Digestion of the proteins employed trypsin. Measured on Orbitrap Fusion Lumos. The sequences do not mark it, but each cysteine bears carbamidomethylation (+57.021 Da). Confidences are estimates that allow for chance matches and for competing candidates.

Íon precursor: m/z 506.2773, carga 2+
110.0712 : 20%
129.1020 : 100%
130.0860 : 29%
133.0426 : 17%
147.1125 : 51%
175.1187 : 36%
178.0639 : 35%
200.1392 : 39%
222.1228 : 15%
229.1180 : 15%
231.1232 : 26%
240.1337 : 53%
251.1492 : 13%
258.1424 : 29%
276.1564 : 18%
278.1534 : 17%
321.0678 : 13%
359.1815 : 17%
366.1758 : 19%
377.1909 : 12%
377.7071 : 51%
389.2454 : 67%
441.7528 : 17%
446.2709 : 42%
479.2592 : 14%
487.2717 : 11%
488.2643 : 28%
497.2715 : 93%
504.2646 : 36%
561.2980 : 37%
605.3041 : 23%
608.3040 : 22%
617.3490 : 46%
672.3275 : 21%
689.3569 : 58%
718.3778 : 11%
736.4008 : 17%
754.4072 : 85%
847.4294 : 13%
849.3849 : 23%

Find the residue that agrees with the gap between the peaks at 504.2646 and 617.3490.
Measured gap 113.0844 versus residue mass 113.0841: a match to leucine or isoleucine (L/I).

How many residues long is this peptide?
Length: 8 residues.

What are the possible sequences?
EKHLDLEK
Confidence: almost certain, 99%

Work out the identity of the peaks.
129.1020 y1-H2O | 497.2715 prec-H2O 2+ | 754.4072 y6 | 389.2454 y3 | 240.1337 b2-H2O | 147.1125 y1 | 377.7071 y6 2+ | 617.3490 y5 | 504.2646 y4 | 130.0860 y1-NH3 | 258.1424 b2 | 605.3041 b5-H2O | 110.0712 H immonium | 366.1758 internal HLD | 276.1564 y2 | 736.4008 b6 | 441.7528 y7 2+ | 229.1180 internal LD | 479.2592 internal HLDL | 251.1492 internal HL | 847.4294 b7-H2O | 377.1909 b3-H2O | 718.3778 b6-H2O